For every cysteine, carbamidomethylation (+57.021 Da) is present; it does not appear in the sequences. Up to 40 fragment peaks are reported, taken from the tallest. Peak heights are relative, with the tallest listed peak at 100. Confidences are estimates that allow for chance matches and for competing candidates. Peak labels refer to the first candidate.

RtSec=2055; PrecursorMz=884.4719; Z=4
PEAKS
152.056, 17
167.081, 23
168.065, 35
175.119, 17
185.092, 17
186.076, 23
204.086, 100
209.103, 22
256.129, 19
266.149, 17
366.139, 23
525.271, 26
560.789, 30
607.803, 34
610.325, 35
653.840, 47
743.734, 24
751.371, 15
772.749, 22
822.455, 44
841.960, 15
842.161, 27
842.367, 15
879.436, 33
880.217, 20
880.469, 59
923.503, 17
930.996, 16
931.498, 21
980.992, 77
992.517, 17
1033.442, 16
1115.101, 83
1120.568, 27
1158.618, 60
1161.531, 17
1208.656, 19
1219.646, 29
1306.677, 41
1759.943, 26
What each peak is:
175.119  y1
822.455  y7
923.503  y8
1759.943  y18
880.469  y18²⁺
930.996  y19²⁺
743.734  y23³⁺
772.749  y24³⁺
209.103  b2
751.371  b8
879.436  b9
992.517  b10
525.271  b11²⁺
1120.568  b12
560.789  b12²⁺
1219.646  b13
610.325  b13²⁺
1306.677  b14
653.840  b14²⁺
1115.101  b24²⁺
1158.618  b25²⁺
880.217  precursor-NH3⁴⁺
167.081  int. SP-H2O
185.092  int. SP
256.129  int. SPA
931.498  y19²⁺ isotope
Ranking:
* AHSSPASLQLGAVSPGTLTPTGVVSGPAATPTAQHLR (confidence 90%)
Modifications: none; Chemical formula: C153H252N46O50; Calculated monoisotopic mass: 3533.8590 Da; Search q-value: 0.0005; Observed mass: 3533.858 Da

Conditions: The protein sample was treated with trypsin for digestion. Fragmentation: HCD.